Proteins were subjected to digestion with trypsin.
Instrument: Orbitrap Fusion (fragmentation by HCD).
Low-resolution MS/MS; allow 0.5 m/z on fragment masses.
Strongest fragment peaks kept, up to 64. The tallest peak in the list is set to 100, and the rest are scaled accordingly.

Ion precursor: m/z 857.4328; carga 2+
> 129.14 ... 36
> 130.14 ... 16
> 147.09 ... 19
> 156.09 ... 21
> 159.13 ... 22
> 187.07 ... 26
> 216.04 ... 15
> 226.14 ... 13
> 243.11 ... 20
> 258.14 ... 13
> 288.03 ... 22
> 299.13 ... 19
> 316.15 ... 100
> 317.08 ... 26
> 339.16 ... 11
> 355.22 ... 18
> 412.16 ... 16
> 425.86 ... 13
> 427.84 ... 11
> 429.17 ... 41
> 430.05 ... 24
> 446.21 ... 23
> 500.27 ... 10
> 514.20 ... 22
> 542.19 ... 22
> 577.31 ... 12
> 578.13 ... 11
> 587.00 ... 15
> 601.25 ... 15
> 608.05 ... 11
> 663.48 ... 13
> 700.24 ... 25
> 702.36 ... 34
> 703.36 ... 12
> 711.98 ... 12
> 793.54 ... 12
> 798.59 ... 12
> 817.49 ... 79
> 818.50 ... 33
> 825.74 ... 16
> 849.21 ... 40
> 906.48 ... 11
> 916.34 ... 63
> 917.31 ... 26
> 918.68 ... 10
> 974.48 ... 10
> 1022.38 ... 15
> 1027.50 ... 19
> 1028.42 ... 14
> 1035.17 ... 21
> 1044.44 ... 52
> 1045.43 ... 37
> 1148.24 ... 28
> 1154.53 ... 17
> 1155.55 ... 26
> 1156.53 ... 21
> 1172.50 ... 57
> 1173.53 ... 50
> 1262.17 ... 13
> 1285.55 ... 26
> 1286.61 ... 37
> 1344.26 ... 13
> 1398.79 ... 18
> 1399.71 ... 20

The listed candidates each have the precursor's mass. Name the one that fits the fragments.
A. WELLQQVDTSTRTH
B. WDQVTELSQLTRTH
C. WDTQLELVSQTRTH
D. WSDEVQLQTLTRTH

A, peptide WELLQQVDTSTRTH. The counts of b and y ions that match are 16 for A, 3 for B, 2 for C and 4 for D.

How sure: almost certain, 99%
Ion assignments: 156.09 [y1] | 288.03 [a2] | 316.15 [b2] | 429.17 [b3] | 514.20 [y4] | 542.19 [b4] | 587.00 [y10++] | 601.25 [y5] | 702.36 [y6] | 703.36 [y6 isotope] | 817.49 [y7] | 818.50 [y7 isotope] | 849.21 [prec-NH3++] | 916.34 [y8] | 917.31 [y8 isotope] | 1044.44 [y9] | 1045.43 [y9 isotope] | 1154.53 [y10-H2O] | 1172.50 [y10] | 1173.53 [y10 isotope] | 1285.55 [y11] | 1398.79 [y12]